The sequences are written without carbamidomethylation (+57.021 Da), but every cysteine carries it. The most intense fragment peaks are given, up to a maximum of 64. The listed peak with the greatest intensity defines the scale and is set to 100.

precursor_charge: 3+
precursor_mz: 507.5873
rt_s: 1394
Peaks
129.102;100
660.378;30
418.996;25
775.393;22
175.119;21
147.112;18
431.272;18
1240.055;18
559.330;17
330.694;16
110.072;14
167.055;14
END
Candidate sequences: {"KCNETLDTQQKR": 0.90}
Modified residues: only the fixed ones; Chemical formula: C60H105N21O23S; Share of listed intensity explained: 32%; Measured neutral mass: 1519.740 Da; Order not fixed by the main ion series: K1-D7, Q10-K11
Peak identities: 175.119 = y1, 431.272 = y3, 559.330 = y4, 660.378 = y5, 330.694 = y5^2

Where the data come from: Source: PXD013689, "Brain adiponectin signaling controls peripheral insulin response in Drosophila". The sample originates from Drosophila melanogaster. For digestion, trypsin was used. Instrument: Q Exactive.